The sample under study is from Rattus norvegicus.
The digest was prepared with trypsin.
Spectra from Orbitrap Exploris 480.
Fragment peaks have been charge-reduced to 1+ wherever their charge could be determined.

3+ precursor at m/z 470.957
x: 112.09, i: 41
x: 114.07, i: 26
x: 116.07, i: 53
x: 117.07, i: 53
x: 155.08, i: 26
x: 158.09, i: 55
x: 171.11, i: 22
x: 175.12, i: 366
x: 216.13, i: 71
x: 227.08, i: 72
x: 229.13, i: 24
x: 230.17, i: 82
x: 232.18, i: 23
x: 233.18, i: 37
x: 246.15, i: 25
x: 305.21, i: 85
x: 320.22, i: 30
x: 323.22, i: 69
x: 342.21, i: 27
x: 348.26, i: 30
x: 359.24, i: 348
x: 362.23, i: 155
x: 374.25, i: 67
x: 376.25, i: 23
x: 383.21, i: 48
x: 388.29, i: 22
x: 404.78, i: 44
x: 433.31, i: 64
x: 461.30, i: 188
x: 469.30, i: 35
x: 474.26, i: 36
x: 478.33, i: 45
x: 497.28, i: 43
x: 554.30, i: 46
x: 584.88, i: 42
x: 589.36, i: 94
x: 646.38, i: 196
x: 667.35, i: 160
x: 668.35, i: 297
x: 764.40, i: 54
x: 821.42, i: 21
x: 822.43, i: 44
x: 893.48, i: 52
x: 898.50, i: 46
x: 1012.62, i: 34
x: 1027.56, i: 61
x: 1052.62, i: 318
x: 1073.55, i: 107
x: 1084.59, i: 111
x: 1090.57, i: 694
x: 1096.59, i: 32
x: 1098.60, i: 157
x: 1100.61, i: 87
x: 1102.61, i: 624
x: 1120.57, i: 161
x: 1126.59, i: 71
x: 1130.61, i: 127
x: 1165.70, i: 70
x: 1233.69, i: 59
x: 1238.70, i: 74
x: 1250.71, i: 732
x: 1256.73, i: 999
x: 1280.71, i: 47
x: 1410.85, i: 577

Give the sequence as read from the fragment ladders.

The precursor m/z of 470.957 at charge 3+ translates to a neutral mass of 1409.849 Da.

y ions read from the C-terminal end; the starting point is water plus a proton (19.018):
y1 175.12: +156.10 = R
y2 246.15: +71.03 = A
y3 359.24: +113.09 = L/I
y4 474.26: +115.02 = D
Subtracting the last y ion from MH+: 936.60 = an unread stretch

In the b series, reading runs from the N-terminus and begins at a proton (1.007):
b1 376.25: +375.24 = A with the terminal +304.21
b ion 1052.62: +676.37 = an unread stretch
b ion 1165.70: +113.08 = L/I
Remainder from the last b ion to MH+ minus water: 227.15 = a gap that fits A + R, or L/I + N, or Q + V (order open)

Given the precursor mass, the b ion at 376.25 and the y ion at 474.26 break bonds that are 561.35 apart: a gap that fits E + K(+304.21) (order open)

So far the sequence reads (tmtpro)-A<gap 561.35>DLAR, with masses in place of the unread parts. L is written for L/I.

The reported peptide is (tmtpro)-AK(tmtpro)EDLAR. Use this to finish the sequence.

The gap of 561.35 is K(tmtpro)E, calculated 561.345.
Peptide mass: 1409.849 Da (calculated).

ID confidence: almost certain, 99%
What each peak is: 112.09 R-NH3 immonium; 158.09 y1-NH3; 175.12 y1; 229.13 y2-NH3; 246.15 y2; 305.21 whole tag; 342.21 y3-NH3; 348.26 a1; 359.24 y3; 376.25 b1; 404.78 b2^2; 469.30 b3^2; 474.26 y4; 1052.62 b4; 1165.70 b5; 1410.85 parent